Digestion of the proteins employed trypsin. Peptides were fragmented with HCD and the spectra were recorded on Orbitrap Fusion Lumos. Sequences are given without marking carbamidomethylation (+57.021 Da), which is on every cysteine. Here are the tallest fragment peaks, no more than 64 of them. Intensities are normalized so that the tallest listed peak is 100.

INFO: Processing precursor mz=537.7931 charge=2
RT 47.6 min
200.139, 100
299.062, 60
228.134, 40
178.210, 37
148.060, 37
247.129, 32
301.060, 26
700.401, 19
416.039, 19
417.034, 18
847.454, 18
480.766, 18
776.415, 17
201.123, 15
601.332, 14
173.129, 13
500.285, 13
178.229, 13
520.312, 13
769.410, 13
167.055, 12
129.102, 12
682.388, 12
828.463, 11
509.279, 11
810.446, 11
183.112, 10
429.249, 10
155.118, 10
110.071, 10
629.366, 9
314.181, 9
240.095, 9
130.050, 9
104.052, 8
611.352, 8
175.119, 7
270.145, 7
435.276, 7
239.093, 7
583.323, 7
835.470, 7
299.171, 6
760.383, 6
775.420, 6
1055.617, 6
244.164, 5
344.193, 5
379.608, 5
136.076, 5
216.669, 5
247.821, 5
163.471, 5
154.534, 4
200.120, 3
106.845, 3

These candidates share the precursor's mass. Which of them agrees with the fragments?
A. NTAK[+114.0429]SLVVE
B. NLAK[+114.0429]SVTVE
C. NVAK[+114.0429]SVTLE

Option B, NLAK[+114.0429]SVTVE.

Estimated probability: 99%
Assignments: y1-H2O 130.050 | y1 148.060 | a2 200.139 | b2 228.134 | y2 247.129 | b3 299.171 | K[+114.0429]SV internal 429.249 | y8 2+ 480.766 | AK[+114.0429]SV internal 500.285 | y6 776.415 | b7-H2O 810.446 | b7 828.463 | y7 847.454